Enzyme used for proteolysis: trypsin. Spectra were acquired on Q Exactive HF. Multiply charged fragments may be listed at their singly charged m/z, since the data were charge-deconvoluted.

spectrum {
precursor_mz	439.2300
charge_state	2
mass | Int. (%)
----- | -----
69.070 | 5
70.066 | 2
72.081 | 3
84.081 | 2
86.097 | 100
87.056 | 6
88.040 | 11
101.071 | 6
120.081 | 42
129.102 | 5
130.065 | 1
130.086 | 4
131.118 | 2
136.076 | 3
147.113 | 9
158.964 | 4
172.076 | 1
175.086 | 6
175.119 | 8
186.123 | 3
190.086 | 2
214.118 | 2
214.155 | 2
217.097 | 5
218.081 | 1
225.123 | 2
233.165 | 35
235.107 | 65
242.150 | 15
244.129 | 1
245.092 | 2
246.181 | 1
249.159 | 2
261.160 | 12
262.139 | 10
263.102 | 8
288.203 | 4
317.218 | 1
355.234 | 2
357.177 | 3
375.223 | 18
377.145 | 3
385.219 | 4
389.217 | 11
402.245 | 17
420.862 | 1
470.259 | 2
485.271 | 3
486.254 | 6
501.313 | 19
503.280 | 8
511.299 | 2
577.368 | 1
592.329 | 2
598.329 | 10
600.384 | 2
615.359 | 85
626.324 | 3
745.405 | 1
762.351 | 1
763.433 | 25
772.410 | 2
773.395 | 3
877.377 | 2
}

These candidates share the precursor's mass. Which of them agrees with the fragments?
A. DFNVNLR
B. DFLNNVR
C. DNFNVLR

A
The b and y ion matches total 7 for A, 3 for B and 4 for C.

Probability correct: 0.98
Peak labels:
| m/z | ion |
|---|---|
| 175.119 | y1 |
| 288.203 | y2 |
| 402.245 | y3 |
| 501.313 | y4 |
| 615.359 | y5 |
| 263.102 | b2 |
| 377.145 | b3 |
| 385.219 | y3-NH3 |
| 598.329 | y5-NH3 |
| 745.405 | y6-NH3 |
| 245.092 | b2-H2O |
| 88.040 | a1 |
| 235.107 | a2 |
| 186.123 | NV-CO internal |
| 214.118 | NV internal |
| 72.081 | Imm-V |
| 86.097 | Imm-L/I |
| 87.056 | Imm-N |
| 120.081 | Imm-F |